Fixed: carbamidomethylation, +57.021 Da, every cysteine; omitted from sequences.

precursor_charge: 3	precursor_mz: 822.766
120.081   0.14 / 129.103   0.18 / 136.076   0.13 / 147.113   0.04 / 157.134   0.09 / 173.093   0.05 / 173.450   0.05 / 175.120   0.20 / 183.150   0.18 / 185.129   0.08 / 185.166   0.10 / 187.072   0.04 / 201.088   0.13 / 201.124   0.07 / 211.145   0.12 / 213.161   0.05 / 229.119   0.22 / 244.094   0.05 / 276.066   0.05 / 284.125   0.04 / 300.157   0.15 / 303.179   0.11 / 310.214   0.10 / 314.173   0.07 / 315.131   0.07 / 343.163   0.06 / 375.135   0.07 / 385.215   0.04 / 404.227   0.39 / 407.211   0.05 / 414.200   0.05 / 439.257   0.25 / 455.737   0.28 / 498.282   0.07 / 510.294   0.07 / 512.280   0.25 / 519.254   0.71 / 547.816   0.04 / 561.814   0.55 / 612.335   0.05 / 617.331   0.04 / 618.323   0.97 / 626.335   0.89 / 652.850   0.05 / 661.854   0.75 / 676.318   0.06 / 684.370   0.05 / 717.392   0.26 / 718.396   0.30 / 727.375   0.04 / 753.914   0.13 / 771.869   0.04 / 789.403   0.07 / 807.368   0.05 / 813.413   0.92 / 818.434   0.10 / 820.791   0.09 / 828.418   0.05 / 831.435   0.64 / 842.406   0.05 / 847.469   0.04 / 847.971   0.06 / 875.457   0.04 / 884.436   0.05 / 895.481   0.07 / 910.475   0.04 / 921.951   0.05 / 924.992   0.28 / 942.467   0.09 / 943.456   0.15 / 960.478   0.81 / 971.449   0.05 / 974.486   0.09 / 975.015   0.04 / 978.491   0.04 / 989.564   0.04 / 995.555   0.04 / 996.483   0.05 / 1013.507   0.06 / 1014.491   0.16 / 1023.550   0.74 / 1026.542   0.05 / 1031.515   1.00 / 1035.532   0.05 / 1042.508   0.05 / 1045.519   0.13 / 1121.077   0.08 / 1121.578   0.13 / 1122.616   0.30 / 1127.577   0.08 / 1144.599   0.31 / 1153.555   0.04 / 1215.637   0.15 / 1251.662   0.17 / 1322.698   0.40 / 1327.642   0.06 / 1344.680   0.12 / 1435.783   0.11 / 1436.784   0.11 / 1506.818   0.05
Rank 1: RIDLEGEPIVEALAENVVDTQR - 0.99
Calculated mass: 2465.2762 Da | Share of listed intensity explained: 86%
Ion assignments:
mz,ion
175.120,y1 +R
303.179,y2 +Q
404.227,y3 +T
519.254,y4 +D
618.323,y5 +V
717.392,y6 +V
831.435,y7 +N
960.478,y8 +E
1031.515,y9 +A
1144.599,y10 +L
1215.637,y11 +A
1344.680,y12 +E
684.370,b6
813.413,b7 +E
407.211,b7(2+)
455.737,b8(2+) +P
1023.550,b9 +I
512.280,b9(2+)
1122.616,b10 +V
561.814,b10(2+)
1251.662,b11 +E
626.335,b11(2+)
1322.698,b12 +A
661.854,b12(2+)
1435.783,b13 +L
718.396,b13(2+)
1506.818,b14 +A
753.914,b14(2+)
818.434,b15(2+) +E
875.457,b16(2+) +N
924.992,b17(2+) +V
942.467,y8-H2O
943.456,y8-NH3
1013.507,y9-H2O
1014.491,y9-NH3
1127.577,y10-NH3
1327.642,y12-NH3
617.331,b11-H2O(2+)
652.850,b12-H2O(2+)
995.555,a9
157.134,internal-AL-CO
173.093,internal-EA-CO
183.150,internal-PI-CO
185.129,internal-AL
185.166,internal-IV-CO
187.072,internal-EG
201.088,internal-EA
201.124,internal-ID-CO
211.145,internal-PI
213.161,internal-IV
229.119,internal-ID
244.094,internal-EN
284.125,internal-GEP
300.157,internal-LEG
310.214,internal-PIV
314.173,internal-EAL
315.131,internal-AEN
343.163,internal-ENV
414.200,internal-AENV
439.257,internal-EPIV
510.294,internal-PIVEA
1436.784,b13 M+1

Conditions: Recorded for this sample: organism: mouse cecal microbiota; treatment: 100% U-13C glucose labelling; medium: deoxygenated M9 medium with 0.3 g/L sodium thioglycolate; setting: anaerobic incubation. Cleavage enzyme: trypsin. MS/MS on Orbitrap Fusion Lumos, fragmentation by HCD.